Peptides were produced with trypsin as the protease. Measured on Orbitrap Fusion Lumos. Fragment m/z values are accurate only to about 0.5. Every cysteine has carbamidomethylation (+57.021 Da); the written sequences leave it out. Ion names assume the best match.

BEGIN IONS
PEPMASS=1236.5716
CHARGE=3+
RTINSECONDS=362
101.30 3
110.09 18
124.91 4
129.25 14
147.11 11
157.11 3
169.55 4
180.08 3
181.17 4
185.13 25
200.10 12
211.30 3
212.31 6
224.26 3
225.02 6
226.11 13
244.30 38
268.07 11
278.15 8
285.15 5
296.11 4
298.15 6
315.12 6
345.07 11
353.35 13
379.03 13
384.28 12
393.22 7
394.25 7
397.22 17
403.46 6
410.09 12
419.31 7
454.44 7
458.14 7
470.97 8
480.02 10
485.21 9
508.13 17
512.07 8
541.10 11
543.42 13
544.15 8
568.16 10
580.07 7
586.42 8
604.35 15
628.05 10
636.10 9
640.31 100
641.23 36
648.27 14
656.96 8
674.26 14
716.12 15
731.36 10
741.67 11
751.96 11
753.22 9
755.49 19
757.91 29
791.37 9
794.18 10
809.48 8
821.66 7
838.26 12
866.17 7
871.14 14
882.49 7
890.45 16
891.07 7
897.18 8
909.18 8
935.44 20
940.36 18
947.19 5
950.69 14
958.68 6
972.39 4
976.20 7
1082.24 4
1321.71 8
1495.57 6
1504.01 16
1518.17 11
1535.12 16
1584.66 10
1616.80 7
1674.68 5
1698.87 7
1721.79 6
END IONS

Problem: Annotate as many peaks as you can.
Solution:
- y1, 147.11
- y2, 244.30
- y3, 345.07
- y5, 543.42
- y6, 640.31
- y8, 838.26
- y9, 935.44
- y12++, 604.35
- y16, 1616.80
- y19++, 950.69
- b2, 185.13
- b4, 384.28
- b6, 586.42
- b9++, 454.44
- b16, 1584.66
- b17, 1721.79
- b19+++, 636.10
- b31++, 1535.12
- y2-H2O, 226.11
- b3-NH3, 296.11
- b6-H2O, 568.16
- b9-NH3, 890.45
- a3, 285.15
- y22+++ or y7, 741.67
- imm(H), 110.09
- y6 iso1, 641.23

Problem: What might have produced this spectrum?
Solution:
- ALQADSPHSSSGMSEVHSPGEHSGQSQGPPTPPTTPK (very high)

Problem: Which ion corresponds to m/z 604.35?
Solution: At m/z 604.35 the ion is y12++, which denotes the last 12 residues (SQGPPTPPTTPK), charge 2+.

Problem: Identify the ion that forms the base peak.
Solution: m/z 640.31 is due to y6, that is, the last 6 residues (PPTTPK), charge 1+.

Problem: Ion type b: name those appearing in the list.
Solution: b2, b4, b6, b9, b16, b17, b19 and b31.

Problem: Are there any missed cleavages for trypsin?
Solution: No missed sites.